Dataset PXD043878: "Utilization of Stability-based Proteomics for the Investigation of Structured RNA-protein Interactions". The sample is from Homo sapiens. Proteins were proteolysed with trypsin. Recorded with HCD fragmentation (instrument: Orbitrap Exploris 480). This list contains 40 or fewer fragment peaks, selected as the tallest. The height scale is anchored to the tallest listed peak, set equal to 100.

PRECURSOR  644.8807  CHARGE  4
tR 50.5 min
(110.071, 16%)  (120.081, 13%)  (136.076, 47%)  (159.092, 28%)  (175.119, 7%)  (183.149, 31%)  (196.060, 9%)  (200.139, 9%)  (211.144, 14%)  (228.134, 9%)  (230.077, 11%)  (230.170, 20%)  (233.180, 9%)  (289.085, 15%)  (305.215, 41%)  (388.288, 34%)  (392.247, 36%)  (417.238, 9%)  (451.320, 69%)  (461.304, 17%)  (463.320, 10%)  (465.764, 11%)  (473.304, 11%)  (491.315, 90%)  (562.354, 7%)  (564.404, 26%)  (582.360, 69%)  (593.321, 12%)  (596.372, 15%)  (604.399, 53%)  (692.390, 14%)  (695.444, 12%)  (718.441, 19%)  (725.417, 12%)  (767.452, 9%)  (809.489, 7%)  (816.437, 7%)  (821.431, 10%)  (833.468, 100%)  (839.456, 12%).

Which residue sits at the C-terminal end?
Lysine, written K.

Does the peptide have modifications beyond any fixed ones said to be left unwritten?
Yes. To be listed: a TMTpro tag on the N-terminus, a TMTpro tag on K9 and a TMTpro tag on K14.

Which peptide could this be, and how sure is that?
1. [+304.2071]-SVINDPIYK[+304.2071]ENIMK[+304.2071] - secure, 99%

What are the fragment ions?
imm(Y) 136.076
internal-PI-28 183.149
internal-IN-28 200.139
internal-PI 211.144
internal-IN 228.134
internal-ND 230.077
tag ion 305.215
b_1 392.247
y_1 451.320
a_2 463.320
b_2-18 473.304
b_2 491.315
internal-K[+304.2071]E 562.354
y_2 582.360
internal-YK[+304.2071] 596.372
b_3 604.399
y_3 695.444
b_4 718.441
internal-YK[+304.2071]E 725.417
y_7^2 767.452
y_4 809.489
b_5-17 816.437
b_5 833.468
internal-YK[+304.2071]EN 839.456

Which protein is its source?
UDP-glucuronosyltransferase 2B17 (UGT2B17, O75795), residues 432 to 445.